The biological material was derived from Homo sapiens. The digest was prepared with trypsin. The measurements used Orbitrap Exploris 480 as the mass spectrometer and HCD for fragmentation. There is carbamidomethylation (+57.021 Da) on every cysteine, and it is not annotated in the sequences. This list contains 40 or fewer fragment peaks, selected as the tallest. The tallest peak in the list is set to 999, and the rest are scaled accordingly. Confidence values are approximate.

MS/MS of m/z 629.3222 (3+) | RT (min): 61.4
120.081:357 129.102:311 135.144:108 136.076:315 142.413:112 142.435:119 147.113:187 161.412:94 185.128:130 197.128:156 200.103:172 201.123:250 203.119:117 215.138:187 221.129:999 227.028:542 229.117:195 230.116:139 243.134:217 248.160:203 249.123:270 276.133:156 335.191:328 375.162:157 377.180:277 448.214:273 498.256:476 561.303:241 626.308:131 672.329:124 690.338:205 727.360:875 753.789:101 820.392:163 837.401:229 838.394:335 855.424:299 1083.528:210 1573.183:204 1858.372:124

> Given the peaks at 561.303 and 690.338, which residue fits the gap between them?
Peak-to-peak difference 129.035; matches glutamate (E), residue mass 129.043.

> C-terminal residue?
Lysine, K.

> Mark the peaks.
imm. F 120.081; y1-H2O 129.102; imm. Y 136.076; y1 147.113; internal-AL 185.128; internal-QA 200.103; internal-ID-CO 201.123; internal-LE-CO 215.138; a2 221.129; internal-ID 229.117; internal-LE 243.134; y2 248.160; b2 249.123; internal-FQ 276.133; y3 335.191; b3 377.180; b4 448.214; y4 498.256; b5 561.303; y5 626.308; b6-H2O 672.329; b6 690.338; y6 727.360; y7-H2O 837.401; y7-NH3 838.394; y7 855.424; y9 1083.528

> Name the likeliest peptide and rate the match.
TFQALEIDLQTQYSTK
Reliability: near certain

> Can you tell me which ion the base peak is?
Ion: a2. m/z: 221.129. Corresponds to the first 2 residues (TF), charge 1+, minus CO.

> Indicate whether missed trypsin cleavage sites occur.
No.